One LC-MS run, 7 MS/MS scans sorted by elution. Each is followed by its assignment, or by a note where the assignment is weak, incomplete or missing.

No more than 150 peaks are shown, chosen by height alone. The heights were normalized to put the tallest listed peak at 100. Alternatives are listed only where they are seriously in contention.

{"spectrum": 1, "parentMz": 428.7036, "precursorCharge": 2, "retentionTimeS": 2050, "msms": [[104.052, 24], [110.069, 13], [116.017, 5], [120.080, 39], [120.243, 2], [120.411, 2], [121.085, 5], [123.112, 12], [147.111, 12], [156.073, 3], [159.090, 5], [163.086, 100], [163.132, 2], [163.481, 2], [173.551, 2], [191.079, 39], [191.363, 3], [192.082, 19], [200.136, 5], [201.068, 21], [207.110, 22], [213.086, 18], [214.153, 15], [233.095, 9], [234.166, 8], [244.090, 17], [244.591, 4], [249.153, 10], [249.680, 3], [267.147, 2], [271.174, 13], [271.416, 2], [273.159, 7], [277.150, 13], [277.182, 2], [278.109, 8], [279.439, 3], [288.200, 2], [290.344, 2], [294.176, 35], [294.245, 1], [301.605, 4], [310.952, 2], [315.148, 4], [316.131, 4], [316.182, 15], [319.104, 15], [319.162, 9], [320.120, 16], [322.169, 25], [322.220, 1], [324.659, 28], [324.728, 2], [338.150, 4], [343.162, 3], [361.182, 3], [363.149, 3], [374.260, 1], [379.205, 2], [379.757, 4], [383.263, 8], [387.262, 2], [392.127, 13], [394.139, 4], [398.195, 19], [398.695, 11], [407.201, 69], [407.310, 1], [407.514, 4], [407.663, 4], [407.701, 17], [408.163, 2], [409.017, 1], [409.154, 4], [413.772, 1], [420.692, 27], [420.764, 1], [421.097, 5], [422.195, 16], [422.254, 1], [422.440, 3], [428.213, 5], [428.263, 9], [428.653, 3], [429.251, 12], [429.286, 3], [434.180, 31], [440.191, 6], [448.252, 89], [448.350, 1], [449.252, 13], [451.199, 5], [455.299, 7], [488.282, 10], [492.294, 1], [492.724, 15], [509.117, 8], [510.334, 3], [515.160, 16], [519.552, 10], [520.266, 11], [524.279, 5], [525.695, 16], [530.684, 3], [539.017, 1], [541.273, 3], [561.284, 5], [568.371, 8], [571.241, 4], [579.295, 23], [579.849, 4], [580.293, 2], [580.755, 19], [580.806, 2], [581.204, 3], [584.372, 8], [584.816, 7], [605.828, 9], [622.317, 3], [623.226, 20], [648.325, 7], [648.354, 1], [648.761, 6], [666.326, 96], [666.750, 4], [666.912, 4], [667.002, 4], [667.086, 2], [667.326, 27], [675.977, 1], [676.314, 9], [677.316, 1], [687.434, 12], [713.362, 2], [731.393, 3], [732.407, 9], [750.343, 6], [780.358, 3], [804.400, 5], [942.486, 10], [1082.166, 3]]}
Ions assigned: 163.086: a1; 666.326: y6; 448.252: y4; 120.080: immonium F; 191.079: b1; 294.176: y2; 324.659: y6-H2O++; 104.052: immonium M; 579.295: y5; 277.150: y2-NH3; 449.252: y4 13C; 147.111: y1; 278.109: b2; 648.325: y6-H2O; 121.085: immonium F 13C; 409.154: b3; 316.131: int SMP; 580.293: y5 13C
ID: (carb)-FSMPGFK, probable
Modifications: carbamylation on the N-terminus; Explained intensity: 37%; Neutral mass: 855.393 Da

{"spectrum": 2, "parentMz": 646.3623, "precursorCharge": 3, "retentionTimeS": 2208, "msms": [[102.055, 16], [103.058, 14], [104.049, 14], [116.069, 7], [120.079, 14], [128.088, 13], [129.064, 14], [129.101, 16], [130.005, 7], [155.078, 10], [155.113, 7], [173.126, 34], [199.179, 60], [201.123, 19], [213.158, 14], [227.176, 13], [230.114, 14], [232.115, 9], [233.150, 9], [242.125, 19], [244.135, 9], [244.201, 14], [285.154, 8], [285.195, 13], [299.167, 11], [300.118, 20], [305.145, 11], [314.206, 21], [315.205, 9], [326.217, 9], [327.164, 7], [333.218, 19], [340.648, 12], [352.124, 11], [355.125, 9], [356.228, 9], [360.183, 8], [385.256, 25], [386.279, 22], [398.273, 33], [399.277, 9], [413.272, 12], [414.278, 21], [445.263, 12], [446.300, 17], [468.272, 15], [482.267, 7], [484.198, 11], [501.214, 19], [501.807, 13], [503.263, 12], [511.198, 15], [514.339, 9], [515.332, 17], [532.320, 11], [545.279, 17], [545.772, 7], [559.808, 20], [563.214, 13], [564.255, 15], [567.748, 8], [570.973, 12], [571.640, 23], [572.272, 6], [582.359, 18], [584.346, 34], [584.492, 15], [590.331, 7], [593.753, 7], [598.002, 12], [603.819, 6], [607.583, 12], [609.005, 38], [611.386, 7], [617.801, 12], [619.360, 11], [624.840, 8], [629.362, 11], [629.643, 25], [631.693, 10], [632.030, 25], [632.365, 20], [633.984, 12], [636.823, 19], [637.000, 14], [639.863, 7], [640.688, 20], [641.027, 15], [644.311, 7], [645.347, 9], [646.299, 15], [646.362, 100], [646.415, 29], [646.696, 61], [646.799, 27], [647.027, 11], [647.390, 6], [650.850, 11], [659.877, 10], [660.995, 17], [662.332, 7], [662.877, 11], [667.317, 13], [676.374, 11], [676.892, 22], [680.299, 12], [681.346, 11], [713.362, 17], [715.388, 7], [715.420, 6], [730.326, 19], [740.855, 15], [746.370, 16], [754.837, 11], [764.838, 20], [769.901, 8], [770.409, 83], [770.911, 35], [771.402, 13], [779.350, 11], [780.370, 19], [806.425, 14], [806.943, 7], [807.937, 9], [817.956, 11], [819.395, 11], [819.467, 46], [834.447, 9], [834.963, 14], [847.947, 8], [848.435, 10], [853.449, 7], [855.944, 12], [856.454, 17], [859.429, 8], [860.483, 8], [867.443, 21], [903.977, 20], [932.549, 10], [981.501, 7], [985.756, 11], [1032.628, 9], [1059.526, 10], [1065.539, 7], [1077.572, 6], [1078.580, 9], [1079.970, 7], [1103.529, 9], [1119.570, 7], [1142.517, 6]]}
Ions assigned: 646.362: prec+++; 770.409: y13++; 646.696: prec+++ 13C; 199.179: a2; 819.467: y7; 770.911: y13++ 13C; 398.273: b3; 385.256: y3; 314.206: int LSL; 559.808: b9++; 903.977: y15-NH3++; 640.688: prec-NH3+++; 713.362: y12-NH3++; 641.027: prec-NH3+++ 13C; 120.079: immonium F; 227.176: b2; 570.973: y14+++; 503.263: b8++; 855.944: y14++; 413.272: int VLSL; 647.027: prec+++ 13C2; 619.360: y5; 532.320: y4; 650.850: b11-H2O++; 659.877: b11++; 932.549: y8; 399.277: b3 13C; 715.420: y6-NH3
ID: IIK(carb)PC(cam)NHVLSLSFPIR, outside chance
Neutral mass: 1936.065 Da

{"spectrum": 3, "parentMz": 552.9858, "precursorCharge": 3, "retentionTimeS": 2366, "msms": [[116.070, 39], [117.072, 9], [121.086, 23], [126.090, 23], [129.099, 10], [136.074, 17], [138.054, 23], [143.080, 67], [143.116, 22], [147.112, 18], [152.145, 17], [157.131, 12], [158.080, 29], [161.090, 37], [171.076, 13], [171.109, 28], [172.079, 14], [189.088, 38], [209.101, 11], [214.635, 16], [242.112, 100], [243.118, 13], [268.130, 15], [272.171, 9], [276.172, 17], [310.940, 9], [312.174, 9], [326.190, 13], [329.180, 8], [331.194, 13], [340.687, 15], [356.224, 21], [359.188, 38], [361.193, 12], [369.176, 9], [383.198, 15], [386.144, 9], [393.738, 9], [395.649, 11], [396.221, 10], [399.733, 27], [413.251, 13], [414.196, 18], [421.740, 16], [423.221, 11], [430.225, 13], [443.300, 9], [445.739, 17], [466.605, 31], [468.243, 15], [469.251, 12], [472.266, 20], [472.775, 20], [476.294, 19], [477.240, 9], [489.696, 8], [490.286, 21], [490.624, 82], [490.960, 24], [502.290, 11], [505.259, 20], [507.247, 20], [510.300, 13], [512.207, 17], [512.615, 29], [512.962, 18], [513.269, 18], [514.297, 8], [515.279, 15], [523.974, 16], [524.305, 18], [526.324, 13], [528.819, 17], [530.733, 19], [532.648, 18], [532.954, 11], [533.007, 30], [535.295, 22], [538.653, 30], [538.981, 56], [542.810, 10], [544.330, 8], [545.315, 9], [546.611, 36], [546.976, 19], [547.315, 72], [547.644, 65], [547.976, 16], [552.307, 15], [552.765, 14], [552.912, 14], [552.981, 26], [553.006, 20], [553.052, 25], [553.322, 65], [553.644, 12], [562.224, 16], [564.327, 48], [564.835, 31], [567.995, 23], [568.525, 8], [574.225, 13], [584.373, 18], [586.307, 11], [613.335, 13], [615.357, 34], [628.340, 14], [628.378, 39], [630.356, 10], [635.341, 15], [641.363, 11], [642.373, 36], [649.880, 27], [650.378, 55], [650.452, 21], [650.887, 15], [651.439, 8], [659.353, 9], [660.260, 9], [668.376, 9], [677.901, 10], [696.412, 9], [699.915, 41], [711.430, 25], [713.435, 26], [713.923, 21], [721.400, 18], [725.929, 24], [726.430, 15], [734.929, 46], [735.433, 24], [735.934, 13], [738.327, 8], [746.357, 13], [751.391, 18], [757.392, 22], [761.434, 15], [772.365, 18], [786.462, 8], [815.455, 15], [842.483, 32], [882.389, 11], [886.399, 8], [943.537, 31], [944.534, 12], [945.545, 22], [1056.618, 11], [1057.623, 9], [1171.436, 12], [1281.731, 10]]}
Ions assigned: 242.112: b3-H2O; 547.315: prec-NH3+++; 564.327: y11++; 734.929: y14++; 359.188: b4; 189.088: b2; 161.090: a2; 615.357: y5; 842.483: y8; 943.537: y9; 649.880: y12++; 552.981: prec+++; 711.430: y6-NH3; 725.929: y14-H2O++; 735.433: y14++ 13C; 490.286: y14+++; 356.224: int K(carb)AL; 472.266: y9++; 546.976: prec-H2O+++; 524.305: y15+++ 13C; 513.269: b5-NH3; 147.112: y1; 528.819: y10++; 523.974: y15+++; 421.740: y8++; 726.430: y14-H2O++ 13C; 815.455: b8; 735.934: y14++ 13C2; 331.194: a4; 171.076: b2-H2O; 413.251: int AVK(carb)A; 469.251: int AHLF; 944.534: y9 13C; 1056.618: y10; 641.363: y12-NH3++; 1281.731: y12-NH3; 696.412: b7-H2O; 1057.623: y10 13C; 329.180: int LTGG; 544.330: y4
ID: STAVK(carb)ALTGGIAHLFK, probable
Modifications: carbamylation on K5; Explained intensity: 31%; Neutral mass: 1655.936 Da

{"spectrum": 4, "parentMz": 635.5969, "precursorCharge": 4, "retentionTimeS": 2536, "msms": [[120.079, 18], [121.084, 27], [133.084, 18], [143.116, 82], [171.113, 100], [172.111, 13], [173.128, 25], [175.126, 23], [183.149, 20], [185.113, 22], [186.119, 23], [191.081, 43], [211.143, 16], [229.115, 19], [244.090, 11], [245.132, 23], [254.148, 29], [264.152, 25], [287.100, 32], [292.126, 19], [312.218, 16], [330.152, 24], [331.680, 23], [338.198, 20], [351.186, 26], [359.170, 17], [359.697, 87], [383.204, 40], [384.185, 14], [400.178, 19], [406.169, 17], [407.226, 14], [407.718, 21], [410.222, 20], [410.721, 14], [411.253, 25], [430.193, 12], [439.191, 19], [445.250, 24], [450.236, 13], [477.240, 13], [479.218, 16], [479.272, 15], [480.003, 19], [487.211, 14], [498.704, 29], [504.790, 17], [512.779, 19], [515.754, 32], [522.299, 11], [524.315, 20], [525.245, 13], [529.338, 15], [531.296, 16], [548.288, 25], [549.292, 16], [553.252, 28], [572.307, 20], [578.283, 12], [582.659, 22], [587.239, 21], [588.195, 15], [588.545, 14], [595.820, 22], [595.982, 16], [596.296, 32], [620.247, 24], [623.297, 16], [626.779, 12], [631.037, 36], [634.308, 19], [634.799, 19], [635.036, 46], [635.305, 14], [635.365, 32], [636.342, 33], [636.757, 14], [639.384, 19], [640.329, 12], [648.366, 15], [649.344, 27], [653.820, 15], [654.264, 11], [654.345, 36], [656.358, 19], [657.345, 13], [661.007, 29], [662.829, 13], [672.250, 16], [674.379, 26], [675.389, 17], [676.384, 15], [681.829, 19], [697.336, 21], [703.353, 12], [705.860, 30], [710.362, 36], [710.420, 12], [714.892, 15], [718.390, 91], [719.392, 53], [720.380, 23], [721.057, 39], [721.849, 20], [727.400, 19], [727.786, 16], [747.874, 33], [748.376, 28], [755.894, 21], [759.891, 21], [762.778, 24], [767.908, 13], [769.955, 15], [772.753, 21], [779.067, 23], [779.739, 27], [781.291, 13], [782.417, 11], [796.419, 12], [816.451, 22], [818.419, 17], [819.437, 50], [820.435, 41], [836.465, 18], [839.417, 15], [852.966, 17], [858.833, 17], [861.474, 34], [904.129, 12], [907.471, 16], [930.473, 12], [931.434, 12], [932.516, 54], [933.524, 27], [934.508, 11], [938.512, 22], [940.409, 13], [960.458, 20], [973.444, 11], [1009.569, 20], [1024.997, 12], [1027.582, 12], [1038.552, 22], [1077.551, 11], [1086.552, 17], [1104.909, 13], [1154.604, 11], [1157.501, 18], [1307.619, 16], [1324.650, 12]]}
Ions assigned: 171.113: b2; 718.390: y6; 359.697: y6++; 143.116: a2; 932.516: y8; 719.392: y6 13C; 819.437: y7; 820.435: y7 13C; 710.362: b13-H2O++; 861.474: b8; 747.874: b14++; 254.148: b3-H2O; 748.376: b14++ 13C; 933.524: y8 13C; 351.186: y6-NH3++; 548.288: b10++; 595.820: b11-H2O++; 410.222: y7++; 400.178: int IDNG; 120.079: immonium F; 410.721: y7++ 13C; 477.240: int LHPE; 657.345: y12-H2O++; 1027.582: y9-H2O; 430.193: int SIDN; 1077.551: b10-H2O; 522.299: b5
ID: GITLHPELFSIDNGLLTPTMKAK(carb), outside chance
Neutral mass: 2538.358 Da

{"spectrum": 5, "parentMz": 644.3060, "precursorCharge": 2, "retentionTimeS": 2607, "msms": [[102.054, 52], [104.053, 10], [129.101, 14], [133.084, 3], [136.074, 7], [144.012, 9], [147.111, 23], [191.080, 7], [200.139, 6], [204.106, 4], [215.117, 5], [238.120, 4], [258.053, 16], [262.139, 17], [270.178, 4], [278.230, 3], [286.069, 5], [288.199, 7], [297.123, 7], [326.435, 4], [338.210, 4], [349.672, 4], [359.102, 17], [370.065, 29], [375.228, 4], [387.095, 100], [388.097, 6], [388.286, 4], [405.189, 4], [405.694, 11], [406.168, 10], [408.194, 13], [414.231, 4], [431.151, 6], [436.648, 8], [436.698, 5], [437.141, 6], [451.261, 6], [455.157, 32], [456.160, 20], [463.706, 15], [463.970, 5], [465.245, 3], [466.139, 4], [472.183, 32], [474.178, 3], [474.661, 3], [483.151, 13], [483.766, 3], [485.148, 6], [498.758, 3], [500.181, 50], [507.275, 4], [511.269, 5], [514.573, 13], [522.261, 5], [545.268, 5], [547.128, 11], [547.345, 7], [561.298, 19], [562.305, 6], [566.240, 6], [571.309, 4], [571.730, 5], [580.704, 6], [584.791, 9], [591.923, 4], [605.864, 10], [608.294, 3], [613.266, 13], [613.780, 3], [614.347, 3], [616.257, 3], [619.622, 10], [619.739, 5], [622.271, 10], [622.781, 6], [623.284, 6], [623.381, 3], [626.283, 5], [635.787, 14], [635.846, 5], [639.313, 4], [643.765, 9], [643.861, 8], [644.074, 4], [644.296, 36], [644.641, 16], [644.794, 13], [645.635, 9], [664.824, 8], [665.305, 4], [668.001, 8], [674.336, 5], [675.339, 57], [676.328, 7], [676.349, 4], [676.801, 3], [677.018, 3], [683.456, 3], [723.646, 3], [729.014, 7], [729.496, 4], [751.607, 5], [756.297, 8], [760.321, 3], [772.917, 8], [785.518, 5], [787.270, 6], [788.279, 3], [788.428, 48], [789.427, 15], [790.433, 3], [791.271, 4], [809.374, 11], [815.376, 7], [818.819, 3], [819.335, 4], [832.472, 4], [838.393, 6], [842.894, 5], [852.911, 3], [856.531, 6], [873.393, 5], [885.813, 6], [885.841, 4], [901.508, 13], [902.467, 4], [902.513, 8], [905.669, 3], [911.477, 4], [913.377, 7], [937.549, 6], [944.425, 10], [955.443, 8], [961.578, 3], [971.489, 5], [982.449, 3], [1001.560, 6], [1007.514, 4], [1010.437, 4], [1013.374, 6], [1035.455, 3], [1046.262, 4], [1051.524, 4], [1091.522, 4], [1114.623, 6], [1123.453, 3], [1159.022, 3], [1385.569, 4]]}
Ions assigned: 387.095: b3; 675.339: y5; 102.054: immonium E; 500.181: b4; 788.428: y6; 472.183: a4; 370.065: b3-NH3; 147.111: y1; 561.298: y4; 262.139: y2; 359.102: a3; 258.053: b2; 789.427: y6 13C; 635.787: prec-NH3++; 129.101: y1-H2O; 901.508: y7; 613.266: b5; 483.151: b4-NH3; 902.513: y7 13C; 913.377: b7; 388.097: b3 13C; 562.305: y4 13C; 451.261: y7++; 507.275: y8-NH3++; 676.349: y5 13C; 375.228: y3; 790.433: y6 13C2
ID: C(pyrocam)NEIINWLDK, favoured
Neutral mass: 1286.597 Da

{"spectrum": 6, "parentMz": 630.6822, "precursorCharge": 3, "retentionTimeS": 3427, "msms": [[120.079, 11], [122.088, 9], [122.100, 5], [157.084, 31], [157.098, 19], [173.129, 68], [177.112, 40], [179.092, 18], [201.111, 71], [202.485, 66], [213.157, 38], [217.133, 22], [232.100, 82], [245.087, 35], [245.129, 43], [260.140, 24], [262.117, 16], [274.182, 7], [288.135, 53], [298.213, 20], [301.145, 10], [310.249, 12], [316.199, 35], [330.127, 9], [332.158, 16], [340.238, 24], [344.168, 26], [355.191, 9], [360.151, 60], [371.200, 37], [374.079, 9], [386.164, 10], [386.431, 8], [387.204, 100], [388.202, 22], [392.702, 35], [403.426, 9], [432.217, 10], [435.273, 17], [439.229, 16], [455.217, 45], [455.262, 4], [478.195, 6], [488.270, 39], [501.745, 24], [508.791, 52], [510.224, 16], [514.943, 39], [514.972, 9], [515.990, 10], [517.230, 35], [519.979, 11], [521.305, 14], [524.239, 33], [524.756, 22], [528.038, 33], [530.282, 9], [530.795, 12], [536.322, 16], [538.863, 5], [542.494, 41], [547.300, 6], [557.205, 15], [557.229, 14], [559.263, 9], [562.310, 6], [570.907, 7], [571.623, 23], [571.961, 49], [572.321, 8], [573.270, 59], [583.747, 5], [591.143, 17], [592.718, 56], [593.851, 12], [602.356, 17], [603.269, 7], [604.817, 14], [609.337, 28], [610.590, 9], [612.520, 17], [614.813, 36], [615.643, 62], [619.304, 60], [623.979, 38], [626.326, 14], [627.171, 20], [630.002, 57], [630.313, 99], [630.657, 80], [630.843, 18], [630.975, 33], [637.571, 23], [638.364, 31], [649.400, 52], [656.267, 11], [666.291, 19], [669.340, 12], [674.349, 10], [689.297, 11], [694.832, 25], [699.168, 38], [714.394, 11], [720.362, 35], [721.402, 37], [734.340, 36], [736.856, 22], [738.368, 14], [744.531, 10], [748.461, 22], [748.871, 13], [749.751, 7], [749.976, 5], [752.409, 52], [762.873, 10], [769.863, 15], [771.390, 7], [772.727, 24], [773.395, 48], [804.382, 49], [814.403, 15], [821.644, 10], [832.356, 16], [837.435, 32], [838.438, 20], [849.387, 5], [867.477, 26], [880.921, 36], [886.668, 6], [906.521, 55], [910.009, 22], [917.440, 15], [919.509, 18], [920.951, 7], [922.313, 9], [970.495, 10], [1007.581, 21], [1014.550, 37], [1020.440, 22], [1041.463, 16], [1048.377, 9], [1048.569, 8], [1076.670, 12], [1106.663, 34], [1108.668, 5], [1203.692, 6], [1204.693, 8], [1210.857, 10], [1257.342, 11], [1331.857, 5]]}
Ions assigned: 387.204: b3; 288.135: b2; 649.400: y5; 316.199: y5-H2O++; 1106.663: y10; 867.477: y17++; 260.140: a2; 748.461: y6; 1007.581: y9; 157.098: b1; 602.356: y11++; 435.273: y3; 536.322: y4; 593.851: y11-NH3++; 669.340: b7-H2O; 120.079: immonium F; 970.495: b10; 1204.693: y11 13C; 1203.692: y11
ID: (carb)-LMVTGAAPVSATVLTFLR, probable
Modifications: carbamylation on the N-terminus; Explained intensity: 13%; Neutral mass: 1889.025 Da

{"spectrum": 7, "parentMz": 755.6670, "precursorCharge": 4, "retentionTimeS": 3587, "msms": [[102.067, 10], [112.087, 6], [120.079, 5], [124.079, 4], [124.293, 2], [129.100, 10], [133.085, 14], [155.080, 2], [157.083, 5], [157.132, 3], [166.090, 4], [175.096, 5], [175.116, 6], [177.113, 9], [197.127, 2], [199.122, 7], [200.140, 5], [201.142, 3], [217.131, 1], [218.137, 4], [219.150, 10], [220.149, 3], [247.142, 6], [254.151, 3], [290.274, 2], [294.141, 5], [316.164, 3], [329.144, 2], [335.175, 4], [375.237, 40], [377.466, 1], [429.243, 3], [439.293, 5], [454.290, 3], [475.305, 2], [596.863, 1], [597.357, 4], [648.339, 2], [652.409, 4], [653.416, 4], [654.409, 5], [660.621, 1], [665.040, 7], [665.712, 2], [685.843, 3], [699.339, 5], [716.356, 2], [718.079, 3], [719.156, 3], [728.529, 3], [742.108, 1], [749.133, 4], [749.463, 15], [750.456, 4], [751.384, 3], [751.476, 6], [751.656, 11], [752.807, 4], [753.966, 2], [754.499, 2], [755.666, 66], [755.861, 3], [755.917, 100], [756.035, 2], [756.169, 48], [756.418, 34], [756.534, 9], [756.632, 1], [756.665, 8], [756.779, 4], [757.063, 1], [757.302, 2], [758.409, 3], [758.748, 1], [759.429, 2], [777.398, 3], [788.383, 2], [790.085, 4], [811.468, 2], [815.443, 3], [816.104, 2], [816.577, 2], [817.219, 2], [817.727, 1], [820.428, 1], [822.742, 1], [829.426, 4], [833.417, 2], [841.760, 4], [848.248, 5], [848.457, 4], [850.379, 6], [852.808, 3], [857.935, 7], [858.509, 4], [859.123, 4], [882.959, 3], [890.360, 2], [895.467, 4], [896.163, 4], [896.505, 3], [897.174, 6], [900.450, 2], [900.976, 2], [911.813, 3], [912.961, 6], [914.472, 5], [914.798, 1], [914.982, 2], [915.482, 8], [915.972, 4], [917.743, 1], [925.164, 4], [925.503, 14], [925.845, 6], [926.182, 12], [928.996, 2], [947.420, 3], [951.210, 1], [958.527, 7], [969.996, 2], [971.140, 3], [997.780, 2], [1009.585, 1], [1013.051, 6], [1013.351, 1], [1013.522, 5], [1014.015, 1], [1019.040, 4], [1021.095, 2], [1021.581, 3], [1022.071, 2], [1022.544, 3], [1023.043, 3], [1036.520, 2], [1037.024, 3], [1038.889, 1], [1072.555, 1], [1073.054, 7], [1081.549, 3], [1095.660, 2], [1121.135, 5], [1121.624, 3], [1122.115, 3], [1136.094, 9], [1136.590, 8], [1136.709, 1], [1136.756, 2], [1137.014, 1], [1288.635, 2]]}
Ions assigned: 755.917: prec++++ 13C; 755.666: prec++++; 756.169: prec++++ 13C2; 375.237: y7++; 756.418: prec++++ 13C3; 749.463: y7; 219.150: a2; 1136.094: b21++; 1136.590: b21++ 13C; 247.142: b2; 112.087: immonium R-NH3; 175.116: y1; 120.079: immonium F; 439.293: y8++; 653.416: y12++; 925.164: y26+++; 652.409: y6; 896.163: y25+++; 896.505: y25+++ 13C; 429.243: b4-H2O; 316.164: b3-H2O; 1095.660: y10; 596.863: y11++
ID: FVSLEGFAQPVAIFLGIPFAKPPLGPLR with a calcium ion in place of two protons (+37.947 Da) (unlocalised), uncertain
Neutral mass: 3018.639 Da

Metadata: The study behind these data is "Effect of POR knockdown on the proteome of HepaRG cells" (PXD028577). The origin of the sample is Homo sapiens. Proteomic effects of CRISPR/Cas9-mediated POR knockdown in the human hepatic cell line HepaRG were studied. Two independent POR knockdown lines were compared with a vector control line using label-free LC-MS/MS, with three biological replicates each. The digest was prepared with trypsin. Mass spectrometer: 6550 iFunnel Q-TOF LC/MS.